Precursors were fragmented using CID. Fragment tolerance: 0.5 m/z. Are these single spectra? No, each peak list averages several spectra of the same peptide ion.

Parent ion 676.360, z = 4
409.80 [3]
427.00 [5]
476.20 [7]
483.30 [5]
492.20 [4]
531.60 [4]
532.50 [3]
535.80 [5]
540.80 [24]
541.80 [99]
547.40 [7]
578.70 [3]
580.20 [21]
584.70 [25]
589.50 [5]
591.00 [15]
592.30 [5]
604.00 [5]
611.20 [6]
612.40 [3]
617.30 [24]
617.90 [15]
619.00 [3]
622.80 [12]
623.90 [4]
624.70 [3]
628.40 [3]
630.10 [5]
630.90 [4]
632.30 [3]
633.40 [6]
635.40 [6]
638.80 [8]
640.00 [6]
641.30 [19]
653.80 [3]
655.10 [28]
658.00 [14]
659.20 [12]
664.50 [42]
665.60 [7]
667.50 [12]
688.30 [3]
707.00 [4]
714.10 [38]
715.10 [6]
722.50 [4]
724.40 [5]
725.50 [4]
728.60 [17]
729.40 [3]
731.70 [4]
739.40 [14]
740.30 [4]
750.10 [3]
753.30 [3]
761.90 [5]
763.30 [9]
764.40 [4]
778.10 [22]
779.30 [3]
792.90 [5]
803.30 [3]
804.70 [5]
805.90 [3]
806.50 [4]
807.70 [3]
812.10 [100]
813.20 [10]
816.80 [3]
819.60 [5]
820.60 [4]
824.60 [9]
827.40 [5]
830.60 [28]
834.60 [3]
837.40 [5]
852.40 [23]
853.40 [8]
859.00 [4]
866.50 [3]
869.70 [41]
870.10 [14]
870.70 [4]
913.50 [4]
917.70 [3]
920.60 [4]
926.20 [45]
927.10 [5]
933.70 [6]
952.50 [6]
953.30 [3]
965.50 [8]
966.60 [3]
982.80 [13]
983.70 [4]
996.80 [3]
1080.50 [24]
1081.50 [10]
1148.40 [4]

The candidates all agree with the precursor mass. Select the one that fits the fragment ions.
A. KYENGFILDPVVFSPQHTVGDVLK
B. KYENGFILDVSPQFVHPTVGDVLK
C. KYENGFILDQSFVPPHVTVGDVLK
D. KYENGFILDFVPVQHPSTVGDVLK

Which one? A, KYENGFILDPVVFSPQHTVGDVLK.

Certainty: 0.99
Assignments:
m/z 540.80: b9++
m/z 541.80: y15+++
m/z 591.00: y11++
m/z 592.30: b5
m/z 617.90: y17+++
m/z 664.50: y12++
m/z 714.10: y13++
m/z 739.40: b6
m/z 740.30: b6 isotope
m/z 763.30: y14++
m/z 812.10: y15++
m/z 852.40: b7
m/z 853.40: b7 isotope
m/z 869.70: y16++
m/z 926.20: y17++
m/z 965.50: b8
m/z 966.60: b8 isotope
m/z 982.80: y18++
m/z 1080.50: b9
m/z 1081.50: b9 isotope